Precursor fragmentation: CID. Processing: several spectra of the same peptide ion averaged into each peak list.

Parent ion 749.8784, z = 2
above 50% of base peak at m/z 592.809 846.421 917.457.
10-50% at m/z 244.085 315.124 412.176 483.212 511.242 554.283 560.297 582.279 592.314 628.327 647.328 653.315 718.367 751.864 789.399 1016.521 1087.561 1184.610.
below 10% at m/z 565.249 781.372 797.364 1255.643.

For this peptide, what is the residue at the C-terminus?
Lysine, i.e. K.

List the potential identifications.
#1 DQAPAVAGAASGN(deam)AVAK [secure, 99%]

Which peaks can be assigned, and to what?
GN(deam)A internal 244.085
b3 315.124
b4 412.176
b5 483.212
a6 554.283
y6 560.297
b6-NH3 565.249
b6 582.279
y14^2 592.809
y15^2 628.327
y7 647.328
b7 653.315
y8 718.367
b9 781.372
y9 789.399
y10 846.421
y11 917.457
y12 1016.521
y13 1087.561
y14 1184.610
y15 1255.643

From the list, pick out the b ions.
b3, b4, b5, b6, b7 and b9.

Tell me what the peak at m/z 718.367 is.
m/z 718.367 is assigned as y8, that is, the last 8 residues (ASGNAVAK), charge 1+.

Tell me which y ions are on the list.
y6, y7, y8, y9, y10, y11, y12, y13, y14 and y15.